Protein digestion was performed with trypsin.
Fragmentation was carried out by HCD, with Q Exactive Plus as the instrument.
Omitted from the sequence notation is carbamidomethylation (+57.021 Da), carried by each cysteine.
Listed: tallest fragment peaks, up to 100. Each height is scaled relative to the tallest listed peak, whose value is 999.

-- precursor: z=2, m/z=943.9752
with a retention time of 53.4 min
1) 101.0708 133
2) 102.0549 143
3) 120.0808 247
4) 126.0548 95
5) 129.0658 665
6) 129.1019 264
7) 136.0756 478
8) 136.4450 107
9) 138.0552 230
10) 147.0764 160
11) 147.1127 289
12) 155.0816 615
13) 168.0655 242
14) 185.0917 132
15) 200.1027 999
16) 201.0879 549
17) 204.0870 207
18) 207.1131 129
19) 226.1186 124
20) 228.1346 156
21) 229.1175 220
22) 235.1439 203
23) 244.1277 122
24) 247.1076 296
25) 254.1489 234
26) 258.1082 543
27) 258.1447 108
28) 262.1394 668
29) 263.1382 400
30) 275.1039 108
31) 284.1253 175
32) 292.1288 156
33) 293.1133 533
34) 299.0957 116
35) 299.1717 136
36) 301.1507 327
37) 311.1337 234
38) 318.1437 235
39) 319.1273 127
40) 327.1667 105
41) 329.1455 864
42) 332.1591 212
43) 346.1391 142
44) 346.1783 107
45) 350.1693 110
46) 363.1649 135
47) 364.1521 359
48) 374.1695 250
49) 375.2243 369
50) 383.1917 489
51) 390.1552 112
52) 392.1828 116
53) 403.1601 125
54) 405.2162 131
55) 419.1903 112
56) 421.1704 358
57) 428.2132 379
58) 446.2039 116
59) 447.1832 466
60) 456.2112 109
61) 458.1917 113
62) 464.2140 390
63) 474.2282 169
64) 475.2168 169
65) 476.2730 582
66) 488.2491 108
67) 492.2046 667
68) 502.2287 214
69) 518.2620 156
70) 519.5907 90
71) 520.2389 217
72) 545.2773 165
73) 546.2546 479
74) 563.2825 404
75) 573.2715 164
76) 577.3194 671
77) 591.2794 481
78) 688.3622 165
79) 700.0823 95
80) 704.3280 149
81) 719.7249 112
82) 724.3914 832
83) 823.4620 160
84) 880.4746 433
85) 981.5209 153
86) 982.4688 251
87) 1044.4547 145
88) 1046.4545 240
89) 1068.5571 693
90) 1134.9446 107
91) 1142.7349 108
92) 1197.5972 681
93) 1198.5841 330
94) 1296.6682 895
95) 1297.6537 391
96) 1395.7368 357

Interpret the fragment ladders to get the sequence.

With a charge of 2+, the precursor at m/z 943.9752 amounts to 1885.936 Da as a neutral molecule.

y ladder, starting at 19.018 for water plus a proton, read from the C-terminus:
y1 147.1127: +128.0949 = K
y2 262.1394: +115.0267 = D
y3 375.2243: +113.0849 = L/I
y4 476.2730: +101.0487 = T
y5 577.3194: +101.0464 = T
y6 724.3914: +147.0720 = F
y7 823.4620: +99.0706 = V
y8 880.4746: +57.0126 = G
y9 981.5209: +101.0463 = T
y10 1068.5571: +87.0362 = S
y11 1197.5972: +129.0401 = E
y12 1296.6682: +99.0710 = V
y13 1395.7368: +99.0686 = V
End of the y ladder to MH+: 491.21 = an unresolved gap

The b-ion series, read from the N-terminus, with a start of 1.007 (one proton):
b? 129.0658: +128.0585 = possibly Q, or A + G (order not shown)
b? 200.1027: +71.0369 = A
b? 329.1455: +129.0428 = E
b? 492.2046: +163.0591 = Y
b? 591.2794: +99.0748 = V

What the steps support is <gap 128.0585>AEYVVESTGVFTTLDK; they leave the rest open. L stands for leucine or isoleucine, which have the same mass.

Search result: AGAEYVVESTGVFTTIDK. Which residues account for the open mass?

AG weighs 128.059, for the gap of 128.0585.
Peptide mass: 1885.931 Da (calculated).

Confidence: 99%
Interpreted peaks:
| m/z | ion |
|---|---|
| 101.0708 | a2 |
| 102.0549 | E immonium |
| 120.0808 | F immonium |
| 129.0658 | b2 |
| 129.1019 | y1-18 |
| 136.0756 | Y immonium |
| 147.1127 | y1 |
| 200.1027 | b3 |
| 201.0879 | AE internal |
| 229.1175 | VE internal |
| 235.1439 | YV-28 internal |
| 244.1277 | y2-18 |
| 258.1082 | GAE internal |
| 258.1447 | TGV internal |
| 262.1394 | y2 |
| 263.1382 | YV internal |
| 275.1039 | EY-18 internal |
| 293.1133 | EY internal |
| 301.1507 | a4 |
| 311.1337 | b4-18 |
| 329.1455 | b4 |
| 332.1591 | FTT-18 internal |
| 346.1391 | AEY-18 internal |
| 350.1693 | FTT internal |
| 364.1521 | AEY internal |
| 374.1695 | EYV-18 internal |
| 375.2243 | y3 |
| 392.1828 | EYV internal |
| 405.2162 | TGVF internal |
| 421.1704 | GAEY internal |
| 464.2140 | a5 |
| 476.2730 | y4 |
| 492.2046 | b5 |
| 563.2825 | a6 |
| 573.2715 | b6-18 |
| 577.3194 | y5 |
| 591.2794 | b6 |
| 724.3914 | y6 |
| 823.4620 | y7 |
| 880.4746 | y8 |
| 981.5209 | y9 |
| 1068.5571 | y10 |
| 1197.5972 | y11 |
| 1296.6682 | y12 |
| 1395.7368 | y13 |